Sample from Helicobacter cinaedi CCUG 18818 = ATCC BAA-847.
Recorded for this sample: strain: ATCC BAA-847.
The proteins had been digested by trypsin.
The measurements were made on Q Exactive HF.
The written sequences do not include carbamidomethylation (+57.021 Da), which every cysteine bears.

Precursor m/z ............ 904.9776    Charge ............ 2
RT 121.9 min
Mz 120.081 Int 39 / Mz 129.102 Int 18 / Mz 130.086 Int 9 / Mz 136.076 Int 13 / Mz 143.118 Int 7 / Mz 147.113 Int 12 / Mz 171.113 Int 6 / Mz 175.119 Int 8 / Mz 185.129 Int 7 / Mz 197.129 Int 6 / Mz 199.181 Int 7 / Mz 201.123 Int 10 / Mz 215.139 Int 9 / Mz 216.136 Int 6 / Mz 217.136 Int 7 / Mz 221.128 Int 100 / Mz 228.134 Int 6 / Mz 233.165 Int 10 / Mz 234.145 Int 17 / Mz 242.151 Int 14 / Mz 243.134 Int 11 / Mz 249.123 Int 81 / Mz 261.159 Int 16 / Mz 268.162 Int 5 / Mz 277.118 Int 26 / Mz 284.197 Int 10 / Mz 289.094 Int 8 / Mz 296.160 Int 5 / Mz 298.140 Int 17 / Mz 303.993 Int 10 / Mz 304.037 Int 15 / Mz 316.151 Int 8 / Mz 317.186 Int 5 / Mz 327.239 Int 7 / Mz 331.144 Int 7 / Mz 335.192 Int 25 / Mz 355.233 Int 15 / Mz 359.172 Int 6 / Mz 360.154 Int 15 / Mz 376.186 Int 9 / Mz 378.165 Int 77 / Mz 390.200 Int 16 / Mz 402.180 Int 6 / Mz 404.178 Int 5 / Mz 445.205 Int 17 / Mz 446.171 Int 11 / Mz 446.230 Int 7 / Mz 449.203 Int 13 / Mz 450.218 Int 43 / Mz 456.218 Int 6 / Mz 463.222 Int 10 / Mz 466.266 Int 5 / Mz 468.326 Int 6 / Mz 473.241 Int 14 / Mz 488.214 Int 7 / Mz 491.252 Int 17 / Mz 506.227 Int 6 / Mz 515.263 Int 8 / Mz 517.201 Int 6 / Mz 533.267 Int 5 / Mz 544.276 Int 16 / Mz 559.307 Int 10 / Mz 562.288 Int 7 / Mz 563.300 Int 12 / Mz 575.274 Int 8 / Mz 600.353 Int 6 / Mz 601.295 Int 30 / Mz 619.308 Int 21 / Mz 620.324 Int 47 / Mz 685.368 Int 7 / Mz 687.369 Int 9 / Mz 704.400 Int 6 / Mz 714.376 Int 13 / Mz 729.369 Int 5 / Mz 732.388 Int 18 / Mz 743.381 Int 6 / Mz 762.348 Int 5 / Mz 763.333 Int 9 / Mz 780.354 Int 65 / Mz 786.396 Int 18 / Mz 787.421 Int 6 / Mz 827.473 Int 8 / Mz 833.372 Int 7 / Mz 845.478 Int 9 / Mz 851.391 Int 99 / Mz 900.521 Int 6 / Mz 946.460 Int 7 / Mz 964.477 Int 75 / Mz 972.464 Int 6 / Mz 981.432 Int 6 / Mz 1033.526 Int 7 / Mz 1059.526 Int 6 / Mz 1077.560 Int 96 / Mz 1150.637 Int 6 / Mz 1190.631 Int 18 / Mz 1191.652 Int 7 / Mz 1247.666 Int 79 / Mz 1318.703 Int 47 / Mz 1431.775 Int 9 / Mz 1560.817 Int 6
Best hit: TFELAGILLACGIDTSK
Estimated confidence: 0.99
Next best: nothing close
Chemical formula: C80H133N19O26S
Matched intensity: 75%
Backbone bonds with an ion: 15 of 16
Annotated peaks: 120.081 (immonium F) | 129.102 (y1-H2O) | 130.086 (y1-NH3) | 143.118 (int. GI-CO) | 147.113 (y1) | 171.113 (int. GI) | 185.129 (int. LA) | 215.139 (int. EL-CO) | 216.136 (y2-H2O) | 221.128 (a2) | 234.145 (y2) | 242.151 (int. LAG) | 243.134 (int. EL) | 249.123 (b2) | 277.118 (int. FE) | 284.197 (int. GIL) | 289.094 (int. ACG) | 331.144 (int. CGI) | 335.192 (y3) | 355.233 (int. LAGI) | 360.154 (b3-H2O) | 378.165 (b3) | 390.200 (int. FEL) | 402.180 (int. LACG) | 446.171 (int. CGID) | 450.218 (y4) | 473.241 (b4-H2O) | 491.252 (b4) | 544.276 (b5-H2O) | 562.288 (b5) | 563.300 (y5) | 601.295 (b6-H2O) | 619.308 (b6) | 620.324 (y6) | 704.400 (a7) | 714.376 (b7-H2O) | 732.388 (b7) | 762.348 (y7-H2O) | 763.333 (y7-NH3) | 780.354 (y7) | 845.478 (b8) | 851.391 (y8) | 946.460 (y9-H2O) | 964.477 (y9) | 1077.560 (y10) | 1247.666 (y12) | 1318.703 (y13) | 1431.775 (y14) | 1560.817 (y15)